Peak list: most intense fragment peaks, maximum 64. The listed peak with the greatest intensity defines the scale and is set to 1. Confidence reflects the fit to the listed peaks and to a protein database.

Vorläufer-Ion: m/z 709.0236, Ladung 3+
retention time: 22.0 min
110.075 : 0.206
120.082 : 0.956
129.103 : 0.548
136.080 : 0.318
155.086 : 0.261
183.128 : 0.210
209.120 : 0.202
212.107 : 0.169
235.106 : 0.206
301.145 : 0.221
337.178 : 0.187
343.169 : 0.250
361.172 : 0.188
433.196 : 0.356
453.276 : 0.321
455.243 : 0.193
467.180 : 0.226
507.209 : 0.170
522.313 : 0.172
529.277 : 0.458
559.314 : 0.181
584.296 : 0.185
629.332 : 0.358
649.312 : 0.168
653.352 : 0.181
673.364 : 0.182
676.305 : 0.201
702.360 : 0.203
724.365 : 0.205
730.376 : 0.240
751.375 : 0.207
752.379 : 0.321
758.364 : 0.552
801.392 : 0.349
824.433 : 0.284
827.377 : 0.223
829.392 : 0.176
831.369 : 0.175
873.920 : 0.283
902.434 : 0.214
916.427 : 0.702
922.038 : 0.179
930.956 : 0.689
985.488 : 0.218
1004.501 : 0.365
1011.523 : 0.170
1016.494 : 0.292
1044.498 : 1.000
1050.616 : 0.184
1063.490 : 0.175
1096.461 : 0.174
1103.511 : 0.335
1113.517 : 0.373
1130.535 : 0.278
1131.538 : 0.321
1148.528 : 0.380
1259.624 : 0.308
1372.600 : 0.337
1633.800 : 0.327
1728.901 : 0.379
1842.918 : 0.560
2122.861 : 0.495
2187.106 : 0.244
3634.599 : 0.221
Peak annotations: 629.332 b5; 758.364 b6 +E; 916.427 b8 +SA; 1044.498 b9 +Q; 1131.538 b10 +S; 1259.624 b11 +K; 752.379 b13++ +ML; 873.920 b16++ +SGV; 902.434 b17++ +G; 930.956 b18++ +G; 1004.501 b19++ +F; 827.377 b7-H2O; 1113.517 b10-H2O; 1842.918 b18-H2O; 1016.494 a9; 120.082 F immonium
Potential peptides:
- WRAQSESAQSKMLSGVGGFV, probability 99%
PTMs: none | Elemental formula: C92H145N27O29S | Precursor mass error: +3.2 ppm | Explained intensity: 39% | Cleavages seen: 11 of 19 | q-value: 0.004 | Species: Homo sapiens

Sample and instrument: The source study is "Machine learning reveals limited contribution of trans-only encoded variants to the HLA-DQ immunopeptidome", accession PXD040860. Sample origin: Homo sapiens. Conditions of this sample: run type: fraction series; strain: IHW09013; material: HLA-homozygous B lymphoblastoid cells; medium: RPMI with 15% fetal bovine serum and sodium pyruvate; extract: HLA-DQ-bound peptides (SPVL3 antibody affinity eluate); fraction: RP-HPLC fraction 23. Digestion protocol: none (no protease). Instrument = TripleTOF 5600.